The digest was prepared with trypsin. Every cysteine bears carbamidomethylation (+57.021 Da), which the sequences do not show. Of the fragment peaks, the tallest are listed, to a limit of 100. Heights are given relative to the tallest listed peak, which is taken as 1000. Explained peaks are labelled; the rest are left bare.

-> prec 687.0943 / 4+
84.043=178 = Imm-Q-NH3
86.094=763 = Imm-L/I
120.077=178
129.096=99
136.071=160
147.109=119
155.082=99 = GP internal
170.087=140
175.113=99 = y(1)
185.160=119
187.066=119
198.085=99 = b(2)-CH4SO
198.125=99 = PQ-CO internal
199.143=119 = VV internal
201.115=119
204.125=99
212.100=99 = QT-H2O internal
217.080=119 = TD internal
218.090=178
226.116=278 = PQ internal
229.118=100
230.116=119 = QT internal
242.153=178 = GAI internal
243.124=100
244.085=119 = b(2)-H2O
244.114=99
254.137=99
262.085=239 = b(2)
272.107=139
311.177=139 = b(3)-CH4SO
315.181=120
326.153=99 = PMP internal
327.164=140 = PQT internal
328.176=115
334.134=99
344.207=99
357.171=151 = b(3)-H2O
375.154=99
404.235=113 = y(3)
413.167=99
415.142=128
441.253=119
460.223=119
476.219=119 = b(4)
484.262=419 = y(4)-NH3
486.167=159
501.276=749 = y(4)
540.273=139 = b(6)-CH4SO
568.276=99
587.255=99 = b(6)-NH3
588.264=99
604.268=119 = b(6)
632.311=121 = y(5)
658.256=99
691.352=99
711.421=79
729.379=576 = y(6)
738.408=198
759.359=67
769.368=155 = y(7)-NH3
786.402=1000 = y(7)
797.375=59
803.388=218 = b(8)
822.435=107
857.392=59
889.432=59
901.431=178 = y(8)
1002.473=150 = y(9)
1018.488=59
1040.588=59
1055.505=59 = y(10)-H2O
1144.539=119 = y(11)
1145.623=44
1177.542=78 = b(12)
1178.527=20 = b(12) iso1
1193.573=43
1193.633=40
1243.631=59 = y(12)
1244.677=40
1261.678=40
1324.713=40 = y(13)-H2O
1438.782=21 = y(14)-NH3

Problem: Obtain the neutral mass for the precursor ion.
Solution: The expression (m/z − 1.00728) × 4 evaluates to 2744.348 Da.

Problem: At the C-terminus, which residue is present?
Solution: R (arginine).

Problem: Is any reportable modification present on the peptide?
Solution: Yes, specifically oxidation on M2.

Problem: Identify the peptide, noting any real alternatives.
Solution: {"NM(ox)ITGAAQMDGAILVVAATDGPMPQTR": "99%"}

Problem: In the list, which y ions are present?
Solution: y1, y3, y4, y5, y6, y7, y8, y9, y11 and y12.

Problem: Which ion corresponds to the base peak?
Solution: The peak at m/z 786.402 belongs to y(7), i.e. the last 7 residues (GPMPQTR), charge 1+.